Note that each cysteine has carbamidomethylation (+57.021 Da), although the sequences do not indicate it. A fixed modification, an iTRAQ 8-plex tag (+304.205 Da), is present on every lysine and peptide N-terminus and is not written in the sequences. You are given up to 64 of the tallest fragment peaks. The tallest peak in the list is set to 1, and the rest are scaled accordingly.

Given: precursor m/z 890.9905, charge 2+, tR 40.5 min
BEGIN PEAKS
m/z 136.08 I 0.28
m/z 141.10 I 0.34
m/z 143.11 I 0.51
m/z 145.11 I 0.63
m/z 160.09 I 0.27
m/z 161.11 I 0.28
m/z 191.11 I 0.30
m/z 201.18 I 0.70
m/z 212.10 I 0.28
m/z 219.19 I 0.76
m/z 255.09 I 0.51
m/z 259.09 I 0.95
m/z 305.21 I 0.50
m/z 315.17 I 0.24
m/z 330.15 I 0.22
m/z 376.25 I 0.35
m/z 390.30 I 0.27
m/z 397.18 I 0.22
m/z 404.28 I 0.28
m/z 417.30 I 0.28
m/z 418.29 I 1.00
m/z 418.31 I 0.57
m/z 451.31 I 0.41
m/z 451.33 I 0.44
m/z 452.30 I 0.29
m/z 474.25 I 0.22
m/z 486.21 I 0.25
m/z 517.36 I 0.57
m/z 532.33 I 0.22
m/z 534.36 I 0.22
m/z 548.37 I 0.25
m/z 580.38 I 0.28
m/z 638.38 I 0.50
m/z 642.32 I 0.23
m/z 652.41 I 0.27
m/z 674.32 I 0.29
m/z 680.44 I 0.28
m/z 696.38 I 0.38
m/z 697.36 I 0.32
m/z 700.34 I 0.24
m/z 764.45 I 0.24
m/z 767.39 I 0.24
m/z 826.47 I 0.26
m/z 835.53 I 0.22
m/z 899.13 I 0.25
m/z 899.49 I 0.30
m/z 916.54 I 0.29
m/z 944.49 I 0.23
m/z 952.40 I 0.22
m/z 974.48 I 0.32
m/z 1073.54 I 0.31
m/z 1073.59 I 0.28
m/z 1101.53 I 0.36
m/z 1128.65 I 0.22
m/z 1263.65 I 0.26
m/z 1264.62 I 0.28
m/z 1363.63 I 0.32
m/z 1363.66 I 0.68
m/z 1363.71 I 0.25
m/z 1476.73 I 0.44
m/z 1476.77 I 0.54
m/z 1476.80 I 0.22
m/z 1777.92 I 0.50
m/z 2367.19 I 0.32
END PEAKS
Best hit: IVYGSGSISGFFSR (fairly high)
Modifications: only the fixed ones; Molecular formula: C75[13C]7H125N20[15N]O23; Theoretical neutral mass: 1779.9462 Da; Error: +11.3 ppm; Cleavages seen: 4 of 13
Marked peaks:
BEGIN PEAKS
m/z 136.08 I 0.28 = Y immonium
m/z 141.10 I 0.34 = n/a
m/z 143.11 I 0.51 = n/a
m/z 145.11 I 0.63 = n/a
m/z 160.09 I 0.27 = n/a
m/z 161.11 I 0.28 = n/a
m/z 191.11 I 0.30 = n/a
m/z 201.18 I 0.70 = n/a
m/z 212.10 I 0.28 = n/a
m/z 219.19 I 0.76 = n/a
m/z 255.09 I 0.51 = n/a
m/z 259.09 I 0.95 = n/a
m/z 305.21 I 0.50 = intact tag
m/z 315.17 I 0.24 = n/a
m/z 330.15 I 0.22 = n/a
m/z 376.25 I 0.35 = n/a
m/z 390.30 I 0.27 = a1
m/z 397.18 I 0.22 = n/a
m/z 404.28 I 0.28 = n/a
m/z 417.30 I 0.28 = n/a
m/z 418.29 I 1.00 = b1
m/z 418.31 I 0.57 = n/a
m/z 451.31 I 0.41 = n/a
m/z 451.33 I 0.44 = n/a
m/z 452.30 I 0.29 = n/a
m/z 474.25 I 0.22 = n/a
m/z 486.21 I 0.25 = n/a
m/z 517.36 I 0.57 = b2
m/z 532.33 I 0.22 = n/a
m/z 534.36 I 0.22 = n/a
m/z 548.37 I 0.25 = n/a
m/z 580.38 I 0.28 = n/a
m/z 638.38 I 0.50 = n/a
m/z 642.32 I 0.23 = n/a
m/z 652.41 I 0.27 = n/a
m/z 674.32 I 0.29 = n/a
m/z 680.44 I 0.28 = b3
m/z 696.38 I 0.38 = n/a
m/z 697.36 I 0.32 = n/a
m/z 700.34 I 0.24 = y6
m/z 764.45 I 0.24 = n/a
m/z 767.39 I 0.24 = n/a
m/z 826.47 I 0.26 = n/a
m/z 835.53 I 0.22 = n/a
m/z 899.13 I 0.25 = n/a
m/z 899.49 I 0.30 = n/a
m/z 916.54 I 0.29 = n/a
m/z 944.49 I 0.23 = n/a
m/z 952.40 I 0.22 = n/a
m/z 974.48 I 0.32 = n/a
m/z 1073.54 I 0.31 = n/a
m/z 1073.59 I 0.28 = n/a
m/z 1101.53 I 0.36 = y11
m/z 1128.65 I 0.22 = n/a
m/z 1263.65 I 0.26 = n/a
m/z 1264.62 I 0.28 = y12
m/z 1363.63 I 0.32 = n/a
m/z 1363.66 I 0.68 = y13
m/z 1363.71 I 0.25 = n/a
m/z 1476.73 I 0.44 = n/a
m/z 1476.77 I 0.54 = n/a
m/z 1476.80 I 0.22 = n/a
m/z 1777.92 I 0.50 = n/a
m/z 2367.19 I 0.32 = n/a
END PEAKS

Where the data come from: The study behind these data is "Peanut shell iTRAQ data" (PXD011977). Sample: Arachis hypogaea. Recorded for this sample: run type: fraction series; material: shell; extract: high-pH reversed-phase peptide fraction; itraq channels: mixed treatment conditions. Protein cleavage by trypsin. Acquisition was done on TripleTOF 5600.